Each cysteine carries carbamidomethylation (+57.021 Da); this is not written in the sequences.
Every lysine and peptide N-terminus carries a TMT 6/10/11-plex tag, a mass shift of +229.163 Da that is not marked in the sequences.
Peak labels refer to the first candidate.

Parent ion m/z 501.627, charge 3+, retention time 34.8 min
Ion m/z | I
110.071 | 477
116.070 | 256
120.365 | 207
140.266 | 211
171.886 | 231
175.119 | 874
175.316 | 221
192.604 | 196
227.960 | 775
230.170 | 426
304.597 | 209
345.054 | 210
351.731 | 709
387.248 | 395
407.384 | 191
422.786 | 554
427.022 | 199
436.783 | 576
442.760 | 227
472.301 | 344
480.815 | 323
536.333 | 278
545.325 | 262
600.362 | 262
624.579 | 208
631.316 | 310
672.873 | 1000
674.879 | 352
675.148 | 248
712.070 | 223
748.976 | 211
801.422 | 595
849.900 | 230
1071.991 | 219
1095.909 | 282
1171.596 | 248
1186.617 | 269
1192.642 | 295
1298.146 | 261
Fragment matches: 175.119 y1 | 631.316 y5 | 801.422 y7 | 351.731 b2(2+) | 387.248 b3(2+) | 436.783 b4(2+) | 472.301 b5(2+) | 536.333 b6(2+) | 600.362 b7(2+) | 230.170 intact tag
Peptide matches: {"KDAVAQQER": "very high"}
Elemental formula: C58[13C]8H113N17[15N]2O20
Calculated mass: 1501.8618 Da
Matched intensity: 35%
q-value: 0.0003
Taxon: Drosophila melanogaster
Observed mass: 1501.859 Da
Residues whose order the peaks leave open: K1-D2

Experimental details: organism=Drosophila melanogaster. The sample: material: embryos; time: 18-24 h after egg laying; extract: anti-HA immunoprecipitation; mixed conditions: BRWD3-HA IP and Oregon-R control IP, 3 replicates each. Cleaved with trypsin. The mass spectrometer used was Orbitrap Fusion, with HCD as the fragmentation method.